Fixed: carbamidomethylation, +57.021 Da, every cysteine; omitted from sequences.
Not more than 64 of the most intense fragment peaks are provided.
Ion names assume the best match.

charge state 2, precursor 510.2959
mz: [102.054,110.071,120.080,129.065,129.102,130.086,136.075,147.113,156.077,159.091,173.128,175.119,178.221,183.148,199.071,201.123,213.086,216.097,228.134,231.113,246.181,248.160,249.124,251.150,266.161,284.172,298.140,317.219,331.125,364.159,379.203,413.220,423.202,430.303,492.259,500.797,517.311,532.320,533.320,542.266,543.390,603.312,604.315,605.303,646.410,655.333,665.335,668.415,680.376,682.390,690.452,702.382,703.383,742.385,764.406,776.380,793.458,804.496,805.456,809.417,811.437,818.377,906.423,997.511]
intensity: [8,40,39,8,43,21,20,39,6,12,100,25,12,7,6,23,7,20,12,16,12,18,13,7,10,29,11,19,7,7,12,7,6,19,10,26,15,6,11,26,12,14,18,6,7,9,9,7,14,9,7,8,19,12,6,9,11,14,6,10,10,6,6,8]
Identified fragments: 147.113 -> y1 | 246.181 -> y2 | 317.219 -> y3 | 430.303 -> y4 | 543.390 -> y5 | 690.452 -> y6 | 804.496 -> y7 | 216.097 -> b2 | 703.383 -> b6 | 129.102 -> y1-H2O | 130.086 -> y1-NH3 | 199.071 -> b2-NH3 | 120.080 -> F immonium
ID: TNNFIIAVK (99%)
Modified residues: none
Elemental formula: C47H78N12O13
Calculated monoisotopic mass: 1018.5811 Da
Precursor error: -3.8 ppm
Intensity explained: 28%
Bonds covered: 7 of 8
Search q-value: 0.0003
Species: Homo sapiens
Order not shown by the fragments: T1-N2

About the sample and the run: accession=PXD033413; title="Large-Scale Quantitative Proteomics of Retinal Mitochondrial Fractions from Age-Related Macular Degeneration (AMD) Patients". Biological source: Homo sapiens. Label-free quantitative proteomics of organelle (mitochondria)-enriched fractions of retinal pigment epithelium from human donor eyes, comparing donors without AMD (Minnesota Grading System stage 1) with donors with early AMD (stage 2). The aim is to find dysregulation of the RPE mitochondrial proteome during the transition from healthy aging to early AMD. The protease used was trypsin. Instrument used: Orbitrap Fusion Lumos.